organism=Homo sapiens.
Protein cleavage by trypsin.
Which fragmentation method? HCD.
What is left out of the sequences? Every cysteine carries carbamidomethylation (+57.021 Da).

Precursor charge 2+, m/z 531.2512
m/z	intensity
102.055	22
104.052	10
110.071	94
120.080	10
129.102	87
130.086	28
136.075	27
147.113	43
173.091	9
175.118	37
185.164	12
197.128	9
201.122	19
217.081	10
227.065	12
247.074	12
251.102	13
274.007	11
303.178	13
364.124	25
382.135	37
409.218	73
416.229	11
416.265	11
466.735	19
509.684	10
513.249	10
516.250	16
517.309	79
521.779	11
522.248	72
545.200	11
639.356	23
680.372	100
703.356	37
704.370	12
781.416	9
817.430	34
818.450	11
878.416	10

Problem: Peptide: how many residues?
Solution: Number of residues: 8.

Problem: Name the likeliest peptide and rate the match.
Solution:
1. (+42.01)-SDHYTIQR, 0.99

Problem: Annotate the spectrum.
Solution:
- a1, 102.055
- immonium H, 110.071
- immonium Y, 136.075
- y1, 175.118
- a2, 217.081
- b2-H2O, 227.065
- y2, 303.178
- b3-H2O, 364.124
- b3, 382.135
- y6^2, 409.218
- y3, 416.265
- y7^2, 466.735
- y4, 517.309
- precursor-H2O^2, 522.248
- b4, 545.200
- y5, 680.372
- y6, 817.430

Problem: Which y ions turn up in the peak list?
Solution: y1, y2, y3, y4, y5, y6 and y7.

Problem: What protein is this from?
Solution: Palladin (PALLD, Q8WX93), residues 1045 to 1052.